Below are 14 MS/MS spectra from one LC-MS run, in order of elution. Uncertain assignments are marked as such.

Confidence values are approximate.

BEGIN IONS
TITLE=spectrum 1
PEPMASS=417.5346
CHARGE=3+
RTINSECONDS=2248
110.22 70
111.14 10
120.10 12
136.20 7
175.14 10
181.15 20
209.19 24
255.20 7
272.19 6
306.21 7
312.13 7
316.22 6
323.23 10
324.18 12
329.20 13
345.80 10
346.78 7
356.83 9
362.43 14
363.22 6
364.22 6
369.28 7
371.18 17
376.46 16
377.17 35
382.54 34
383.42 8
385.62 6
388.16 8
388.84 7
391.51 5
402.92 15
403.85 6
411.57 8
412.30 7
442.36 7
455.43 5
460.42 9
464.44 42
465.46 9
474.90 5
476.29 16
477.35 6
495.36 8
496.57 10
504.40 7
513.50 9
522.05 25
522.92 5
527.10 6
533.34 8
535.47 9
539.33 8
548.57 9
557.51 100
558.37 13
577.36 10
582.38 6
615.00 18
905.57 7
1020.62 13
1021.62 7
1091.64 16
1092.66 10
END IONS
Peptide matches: no reliable match

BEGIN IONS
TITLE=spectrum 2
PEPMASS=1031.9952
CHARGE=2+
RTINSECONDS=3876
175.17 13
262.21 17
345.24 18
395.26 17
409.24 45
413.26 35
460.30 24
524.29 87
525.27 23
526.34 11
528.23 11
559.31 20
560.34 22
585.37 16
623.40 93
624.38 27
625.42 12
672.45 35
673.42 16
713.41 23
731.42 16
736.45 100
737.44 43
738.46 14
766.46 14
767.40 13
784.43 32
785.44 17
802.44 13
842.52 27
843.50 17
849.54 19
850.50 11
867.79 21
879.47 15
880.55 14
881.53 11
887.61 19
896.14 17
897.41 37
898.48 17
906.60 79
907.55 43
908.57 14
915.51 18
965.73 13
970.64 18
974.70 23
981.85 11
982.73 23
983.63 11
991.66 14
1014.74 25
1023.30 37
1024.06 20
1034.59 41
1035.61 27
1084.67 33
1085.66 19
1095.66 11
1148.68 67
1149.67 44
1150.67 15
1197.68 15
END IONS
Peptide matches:
  GGGTGTN(deam)GQALNQGIIVDM(ox)SR | strong
  GGGTGTNGQ(deam)ALNQGIIVDM(ox)SR | very weak
Peaks accounted for, taking the likeliest candidate: 175.17 [y1+], 262.21 [y2+], 409.24 [y3+], 524.29 [y4+], 623.40 [y5+], 736.45 [y6+], 849.54 [y7+], 906.60 [y8+], 1034.59 [y9+], 1148.68 [y10+], 867.79 [y16++], 896.14 [y17++], 731.42 [b9+], 802.44 [b10+], 915.51 [b11+], 413.26 [b6-H2O+], 528.23 [b7-H2O+], 585.37 [b8-H2O+], 713.41 [b9-H2O+], 784.43 [b10-H2O+], 897.41 [b11-H2O+], 1197.68 [b14-NH3+], 1023.30 [precursor-H2O++], 525.27 [y4+ isotope], 624.38 [y5+ isotope], 737.44 [y6+ isotope], 785.44 [b10-H2O+ isotope], 850.50 [y7+ isotope], 907.55 [y8+ isotope], 1035.61 [y9+ isotope], 1149.67 [y10+ isotope]

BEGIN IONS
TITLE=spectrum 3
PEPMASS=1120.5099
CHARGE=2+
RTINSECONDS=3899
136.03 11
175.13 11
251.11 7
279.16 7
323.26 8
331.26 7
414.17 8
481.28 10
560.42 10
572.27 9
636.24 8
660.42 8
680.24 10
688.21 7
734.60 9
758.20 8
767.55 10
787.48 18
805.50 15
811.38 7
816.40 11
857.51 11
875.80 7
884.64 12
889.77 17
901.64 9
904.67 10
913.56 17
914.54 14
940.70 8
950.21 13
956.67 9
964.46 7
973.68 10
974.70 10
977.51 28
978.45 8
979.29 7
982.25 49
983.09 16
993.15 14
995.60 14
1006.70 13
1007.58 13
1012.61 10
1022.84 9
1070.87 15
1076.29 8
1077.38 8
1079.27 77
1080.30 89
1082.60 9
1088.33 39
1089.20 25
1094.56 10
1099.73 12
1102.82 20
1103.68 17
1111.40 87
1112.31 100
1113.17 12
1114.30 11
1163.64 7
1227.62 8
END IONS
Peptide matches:
  QVGLENYAHSYPDELSGGM(ox)R picked at isotope +1 | weak
Peaks accounted for: 175.13 [y1+], 636.24 [y6+], 977.51 [y9+], 1227.62 [y11+], 1006.70 [y18++], 1012.61 [b9+], 787.48 [b7-NH3+], 857.51 [b8-H2O+], 995.60 [b9-NH3+], 1082.60 [b10-NH3+], 1111.40 [precursor-H2O++], 136.03 [Y immonium], 978.45 [y9+ isotope]

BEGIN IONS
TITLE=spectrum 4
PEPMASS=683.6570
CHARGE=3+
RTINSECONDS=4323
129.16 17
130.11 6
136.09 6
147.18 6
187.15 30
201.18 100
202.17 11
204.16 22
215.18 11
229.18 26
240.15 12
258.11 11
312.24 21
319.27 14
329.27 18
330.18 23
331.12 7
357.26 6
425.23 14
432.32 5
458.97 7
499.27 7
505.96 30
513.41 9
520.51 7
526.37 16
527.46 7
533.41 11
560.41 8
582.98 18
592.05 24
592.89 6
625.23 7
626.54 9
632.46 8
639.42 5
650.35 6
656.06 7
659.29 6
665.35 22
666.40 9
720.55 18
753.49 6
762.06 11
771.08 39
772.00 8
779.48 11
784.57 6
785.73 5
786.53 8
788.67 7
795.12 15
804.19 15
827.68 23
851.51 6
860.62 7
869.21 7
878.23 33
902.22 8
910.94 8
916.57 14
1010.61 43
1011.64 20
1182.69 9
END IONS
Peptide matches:
  DITLTSTC[+31.9898]EHHFVTIDGK | weak
Peaks accounted for: 147.18 [y1+], 204.16 [y2+], 319.27 [y3+], 432.32 [y4+], 533.41 [y5+], 632.46 [y6+], 779.48 [y7+], 916.57 [y8+], 458.97 [y8++], 1182.69 [y10+], 592.05 [y10++], 659.29 [y11++], 753.49 [y13++], 804.19 [y14++], 860.62 [y15++], 910.94 [y16++], 229.18 [b2+], 330.18 [b3+], 129.16 [y1-H2O+], 187.15 [y2-NH3+], 582.98 [y10-H2O++], 650.35 [y11-H2O++], 795.12 [y14-H2O++], 851.51 [y15-H2O++], 312.24 [b3-H2O+], 526.37 [b5-H2O+], 201.18 [a2+]

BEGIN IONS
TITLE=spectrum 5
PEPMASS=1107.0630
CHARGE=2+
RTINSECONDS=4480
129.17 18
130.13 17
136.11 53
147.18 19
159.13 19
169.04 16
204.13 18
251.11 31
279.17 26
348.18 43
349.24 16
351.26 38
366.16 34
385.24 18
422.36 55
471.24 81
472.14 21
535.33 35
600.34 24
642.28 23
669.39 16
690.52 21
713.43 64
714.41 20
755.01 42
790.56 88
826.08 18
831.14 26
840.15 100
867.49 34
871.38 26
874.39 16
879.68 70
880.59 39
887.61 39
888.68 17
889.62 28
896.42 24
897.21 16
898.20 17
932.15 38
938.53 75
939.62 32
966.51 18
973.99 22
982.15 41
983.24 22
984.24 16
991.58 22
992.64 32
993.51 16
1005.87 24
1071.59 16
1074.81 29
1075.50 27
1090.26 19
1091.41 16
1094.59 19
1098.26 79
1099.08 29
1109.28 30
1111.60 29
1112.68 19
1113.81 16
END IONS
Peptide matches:
  RQAN(deam)ELPGAPSQEEAVIAFGK | strong
  RQ(deam)ANELPGAPSQEEAVIAFGK | very weak
Peaks accounted for, taking the likeliest candidate: 147.18 [y1+], 204.13 [y2+], 351.26 [y3+], 422.36 [y4+], 535.33 [y5+], 471.24 [b4+], 600.34 [b5+], 713.43 [b6+], 867.49 [b8+], 938.53 [b9+], 690.52 [b13++], 755.01 [b14++], 790.56 [b15++], 840.15 [b16++], 932.15 [b18++], 1094.59 [a11+], 129.17 [a1+ or y1-H2O+], 1098.26 [precursor-H2O++], 472.14 [b4+ isotope], 714.41 [b6+ isotope], 939.62 [b9+ isotope]

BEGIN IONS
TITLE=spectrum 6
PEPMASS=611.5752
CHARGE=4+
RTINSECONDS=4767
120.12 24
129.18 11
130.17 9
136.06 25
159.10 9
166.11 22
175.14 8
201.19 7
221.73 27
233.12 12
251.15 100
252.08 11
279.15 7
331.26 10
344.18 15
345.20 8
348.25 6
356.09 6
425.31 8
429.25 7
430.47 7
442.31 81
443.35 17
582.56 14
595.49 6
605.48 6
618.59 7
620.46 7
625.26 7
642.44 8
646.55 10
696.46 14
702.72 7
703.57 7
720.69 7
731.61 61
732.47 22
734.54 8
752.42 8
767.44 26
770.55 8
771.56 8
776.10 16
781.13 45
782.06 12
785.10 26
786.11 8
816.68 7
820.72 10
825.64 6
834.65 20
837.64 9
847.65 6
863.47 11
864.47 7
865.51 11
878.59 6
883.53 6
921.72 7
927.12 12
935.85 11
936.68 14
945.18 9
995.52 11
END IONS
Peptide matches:
  EQSKPVTIVGLQPEEGSSIPGIR with a sodium ion in place of a proton (+21.982 Da) (unlocalised) | strong
Peaks accounted for: 175.14 [y1+], 442.31 [y4+], 221.73 [y4++], 642.44 [y6+], 582.56 [y11++], 646.55 [y12++], 731.61 [y14++], 781.13 [y15++], 837.64 [y16++], 770.55 [b7+], 883.53 [b8+], 945.18 [b18++], 425.31 [y4-NH3+], 752.42 [b7-H2O+], 865.51 [b8-H2O+], 443.35 [y4+ isotope]

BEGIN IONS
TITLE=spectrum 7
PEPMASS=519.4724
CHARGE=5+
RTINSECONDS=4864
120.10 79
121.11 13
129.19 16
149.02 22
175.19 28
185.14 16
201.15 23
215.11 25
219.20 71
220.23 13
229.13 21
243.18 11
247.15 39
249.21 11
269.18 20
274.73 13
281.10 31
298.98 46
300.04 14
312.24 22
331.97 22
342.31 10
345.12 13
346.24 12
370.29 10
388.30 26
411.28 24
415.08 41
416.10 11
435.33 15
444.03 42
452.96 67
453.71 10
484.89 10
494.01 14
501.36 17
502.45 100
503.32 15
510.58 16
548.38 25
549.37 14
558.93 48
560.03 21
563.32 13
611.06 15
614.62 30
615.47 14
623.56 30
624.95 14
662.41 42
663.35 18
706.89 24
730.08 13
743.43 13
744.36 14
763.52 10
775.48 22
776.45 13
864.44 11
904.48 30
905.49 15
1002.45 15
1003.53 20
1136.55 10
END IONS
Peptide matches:
  FVVECDGEKAGLVELVEINHVHR picked at isotope +1 | strong
Peaks accounted for: 175.19 [y1+], 312.24 [y2+], 411.28 [y3+], 548.38 [y4+], 274.73 [y4++], 662.41 [y5+], 331.97 [y5++], 775.48 [y6+], 388.30 [y6++], 904.48 [y7+], 452.96 [y7++], 1003.53 [y8+], 502.45 [y8++], 558.93 [y9++], 623.56 [y10++], 247.15 [b2+], 624.95 [b12++], 219.20 [a2+], 120.10 [F immonium], 663.35 [y5+ isotope], 776.45 [y6+ isotope], 905.49 [y7+ isotope]

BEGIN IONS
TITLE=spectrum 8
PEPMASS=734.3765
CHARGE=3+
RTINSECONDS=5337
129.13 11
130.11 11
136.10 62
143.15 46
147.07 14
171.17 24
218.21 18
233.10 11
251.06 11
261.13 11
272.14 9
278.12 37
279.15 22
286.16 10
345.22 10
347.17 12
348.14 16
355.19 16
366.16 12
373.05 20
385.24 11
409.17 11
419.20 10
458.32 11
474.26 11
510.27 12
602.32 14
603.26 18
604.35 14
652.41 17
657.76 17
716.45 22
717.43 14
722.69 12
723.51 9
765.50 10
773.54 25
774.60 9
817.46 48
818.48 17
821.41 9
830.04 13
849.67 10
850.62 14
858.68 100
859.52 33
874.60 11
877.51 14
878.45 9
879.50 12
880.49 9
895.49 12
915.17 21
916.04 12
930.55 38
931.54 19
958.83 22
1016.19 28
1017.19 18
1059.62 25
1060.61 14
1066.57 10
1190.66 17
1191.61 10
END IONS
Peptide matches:
  GLDSIGLTLQHDDAIAAYEAK | very strong
Cleavage: one end was not made by the enzyme
Peaks accounted for: 147.07 [y1+], 218.21 [y2+], 347.17 [y3+], 510.27 [y4+], 652.41 [y6+], 765.50 [y7+], 1066.57 [y10+], 602.32 [y11++], 773.54 [y14++], 830.04 [y15++], 858.68 [y16++], 915.17 [y17++], 958.83 [y18++], 1016.19 [y19++], 171.17 [b2+], 286.16 [b3+], 373.05 [b4+], 129.13 [y1-H2O+], 355.19 [b4-H2O+], 143.15 [a2+], 458.32 [a5+], 136.10 [Y immonium]

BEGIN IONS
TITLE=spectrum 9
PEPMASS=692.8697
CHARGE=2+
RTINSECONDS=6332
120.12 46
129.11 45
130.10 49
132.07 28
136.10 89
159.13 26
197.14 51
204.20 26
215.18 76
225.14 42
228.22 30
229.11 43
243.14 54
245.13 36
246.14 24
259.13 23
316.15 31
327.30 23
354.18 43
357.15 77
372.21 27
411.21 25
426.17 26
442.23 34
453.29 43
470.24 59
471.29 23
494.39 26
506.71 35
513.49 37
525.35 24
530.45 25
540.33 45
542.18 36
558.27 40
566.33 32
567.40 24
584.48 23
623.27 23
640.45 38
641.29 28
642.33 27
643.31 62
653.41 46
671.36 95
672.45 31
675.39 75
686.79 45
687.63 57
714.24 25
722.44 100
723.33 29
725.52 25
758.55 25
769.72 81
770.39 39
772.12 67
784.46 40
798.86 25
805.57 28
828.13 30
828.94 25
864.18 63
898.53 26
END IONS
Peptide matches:
  EIEEGLINNQIL | very strong
Cleavage: one end was not made by the enzyme
Peaks accounted for: 132.07 [y1+], 245.13 [y2+], 714.24 [y6+], 243.14 [b2+], 372.21 [b3+], 558.27 [b5+], 671.36 [b6+], 784.46 [b7+], 898.53 [b8+], 225.14 [b2-H2O+], 354.18 [b3-H2O+], 540.33 [b5-H2O+], 215.18 [a2+], 672.45 [b6+ isotope]

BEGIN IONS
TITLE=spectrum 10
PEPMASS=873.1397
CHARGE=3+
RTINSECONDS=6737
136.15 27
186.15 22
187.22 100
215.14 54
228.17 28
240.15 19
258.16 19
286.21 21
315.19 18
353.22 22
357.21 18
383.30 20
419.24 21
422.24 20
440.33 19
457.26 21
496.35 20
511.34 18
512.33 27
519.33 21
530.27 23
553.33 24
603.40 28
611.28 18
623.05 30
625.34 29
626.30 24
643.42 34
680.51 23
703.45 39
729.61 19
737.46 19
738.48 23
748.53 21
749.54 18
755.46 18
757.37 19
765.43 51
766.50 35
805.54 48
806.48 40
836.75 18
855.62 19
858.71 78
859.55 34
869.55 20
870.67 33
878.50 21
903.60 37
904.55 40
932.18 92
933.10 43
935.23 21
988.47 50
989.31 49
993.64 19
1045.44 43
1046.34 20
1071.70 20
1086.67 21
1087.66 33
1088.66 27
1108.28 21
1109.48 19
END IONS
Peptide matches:
  KFDKPAGENPIDQLKVVGRPHDR picked at isotope +1 | very weak
  KAELESAALNARLAAETIDVSLPGR and a sodium ion in place of a proton (+21.982 Da), position not fixed by the fragments | very weak
Peaks accounted for, taking the likeliest candidate: 680.51 [y5+], 737.46 [y6+], 625.34 [y16+++], 519.33 [b4+], 258.16 [b2-H2O+], 1086.67 [b20-H2O++]

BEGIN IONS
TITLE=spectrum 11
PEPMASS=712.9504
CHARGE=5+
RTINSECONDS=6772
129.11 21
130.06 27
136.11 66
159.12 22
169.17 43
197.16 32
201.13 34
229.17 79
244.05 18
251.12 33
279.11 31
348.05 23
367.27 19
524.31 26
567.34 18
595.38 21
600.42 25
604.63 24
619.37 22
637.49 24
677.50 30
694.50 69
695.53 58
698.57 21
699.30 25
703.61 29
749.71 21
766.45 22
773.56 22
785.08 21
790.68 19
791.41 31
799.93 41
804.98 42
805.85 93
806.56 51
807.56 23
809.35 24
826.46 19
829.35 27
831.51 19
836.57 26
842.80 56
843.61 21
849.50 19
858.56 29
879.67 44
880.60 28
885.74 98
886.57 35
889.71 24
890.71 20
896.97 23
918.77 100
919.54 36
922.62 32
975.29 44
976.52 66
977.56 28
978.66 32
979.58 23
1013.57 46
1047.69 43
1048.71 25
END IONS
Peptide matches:
  VEVPVLGIVENMSVHICSNCGHHEPIFGTGGAEK picked at isotope +1 | strong
Peaks accounted for: 619.37 [y7+], 766.45 [y8+], 879.67 [y9+], 976.52 [y10+], 922.62 [y18++], 1047.69 [y20++], 842.80 [y24+++], 885.74 [y25+++], 918.77 [y26+++], 975.29 [y28+++], 229.17 [b2+], 524.31 [b5+], 637.49 [b6+], 694.50 [b7+], 773.56 [b22+++], 129.11 [y1-H2O+], 201.13 [a2+], 880.60 [y9+ isotope], 977.56 [y10+ isotope]

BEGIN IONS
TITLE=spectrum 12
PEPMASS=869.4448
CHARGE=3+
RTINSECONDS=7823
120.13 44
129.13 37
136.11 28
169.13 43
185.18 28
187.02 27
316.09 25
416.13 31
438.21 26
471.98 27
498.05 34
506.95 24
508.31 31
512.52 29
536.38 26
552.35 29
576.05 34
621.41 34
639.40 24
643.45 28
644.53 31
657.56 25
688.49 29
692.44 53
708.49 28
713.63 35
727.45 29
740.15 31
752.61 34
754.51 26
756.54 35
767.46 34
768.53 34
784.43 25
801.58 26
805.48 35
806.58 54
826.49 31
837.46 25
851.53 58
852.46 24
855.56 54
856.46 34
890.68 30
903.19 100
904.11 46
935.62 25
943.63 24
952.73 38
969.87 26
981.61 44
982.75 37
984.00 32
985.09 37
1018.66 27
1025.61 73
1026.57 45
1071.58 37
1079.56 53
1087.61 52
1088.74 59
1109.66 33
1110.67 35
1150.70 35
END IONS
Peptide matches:
  GESLPAFVPAGPDNPMGLYAIYIGR picked at isotope +1 | strong
Peaks accounted for: 508.31 [y4+], 621.41 [y5+], 692.44 [y6+], 855.56 [y7+], 1025.61 [y9+], 903.19 [y17++], 952.73 [y18++], 187.02 [b2+], 801.58 [b8+], 837.46 [y7-H2O+], 943.63 [y18-H2O++], 120.13 [F immonium], 136.11 [Y immonium], 856.46 [y7+ isotope]

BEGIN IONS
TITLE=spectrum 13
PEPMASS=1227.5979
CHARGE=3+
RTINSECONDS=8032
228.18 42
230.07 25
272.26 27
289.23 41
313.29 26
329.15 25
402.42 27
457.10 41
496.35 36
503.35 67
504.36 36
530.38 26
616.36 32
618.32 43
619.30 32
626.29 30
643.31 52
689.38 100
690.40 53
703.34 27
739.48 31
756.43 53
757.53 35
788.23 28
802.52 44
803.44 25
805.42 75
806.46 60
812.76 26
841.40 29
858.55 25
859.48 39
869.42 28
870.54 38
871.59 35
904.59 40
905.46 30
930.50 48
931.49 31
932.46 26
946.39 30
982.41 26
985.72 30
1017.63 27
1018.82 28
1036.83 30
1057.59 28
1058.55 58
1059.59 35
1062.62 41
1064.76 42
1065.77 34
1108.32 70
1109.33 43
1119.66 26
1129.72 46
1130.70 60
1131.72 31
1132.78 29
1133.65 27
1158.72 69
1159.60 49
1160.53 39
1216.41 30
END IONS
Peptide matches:
  ELPSQFGVGNTLNLQLNDEDFSMAQQIADTINR picked at isotope +2 | strong
Peaks accounted for: 289.23 [y2+], 402.42 [y3+], 503.35 [y4+], 618.32 [y5+], 689.38 [y6+], 802.52 [y7+], 930.50 [y8+], 1058.55 [y9+], 1129.72 [y10+], 858.55 [b8+], 1130.70 [b11+], 272.26 [y2-NH3+], 841.40 [b8-NH3+], 690.40 [y6+ isotope], 803.44 [y7+ isotope], 931.49 [y8+ isotope], 1059.59 [y9+ isotope], 1131.72 [b11+ isotope]

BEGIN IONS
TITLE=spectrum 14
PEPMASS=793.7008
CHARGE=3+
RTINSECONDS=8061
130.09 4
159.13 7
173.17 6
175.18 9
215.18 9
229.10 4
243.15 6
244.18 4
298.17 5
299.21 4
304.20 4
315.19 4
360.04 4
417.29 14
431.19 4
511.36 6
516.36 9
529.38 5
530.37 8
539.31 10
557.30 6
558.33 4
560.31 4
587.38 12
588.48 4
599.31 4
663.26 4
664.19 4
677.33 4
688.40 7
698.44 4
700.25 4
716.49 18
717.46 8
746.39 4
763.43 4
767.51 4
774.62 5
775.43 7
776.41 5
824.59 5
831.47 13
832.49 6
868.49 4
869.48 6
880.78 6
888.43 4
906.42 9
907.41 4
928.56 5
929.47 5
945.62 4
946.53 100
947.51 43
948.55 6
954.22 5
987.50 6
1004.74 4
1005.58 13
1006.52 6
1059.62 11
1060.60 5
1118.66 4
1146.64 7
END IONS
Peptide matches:
  ELAGWMCDVLDSIN[+0.9840]DEAVIER | strong
Peaks accounted for: 175.18 [y1+], 304.20 [y2+], 417.29 [y3+], 516.36 [y4+], 587.38 [y5+], 716.49 [y6+], 831.47 [y7+], 946.53 [y8+], 1059.62 [y9+], 530.37 [y9++], 1146.64 [y10+], 243.15 [b2+], 557.30 [b5+], 688.40 [b6+], 906.42 [b8+], 1005.58 [b9+], 1118.66 [b10+], 698.44 [y6-H2O+], 928.56 [y8-H2O+], 929.47 [y8-NH3+], 539.31 [b5-H2O+], 987.50 [b9-H2O+], 215.18 [a2+], 529.38 [a5+], 763.43 [a7+], 159.13 [W immonium], 588.48 [y5+ isotope], 907.41 [b8+ isotope], 947.51 [y8+ isotope], 1006.52 [b9+ isotope], 1060.60 [y9+ isotope]

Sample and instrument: Digestion: trypsin. The instrument was Orbitrap Fusion, and the fragmentation method was HCD. Fragment m/z values are accurate only to about 0.5.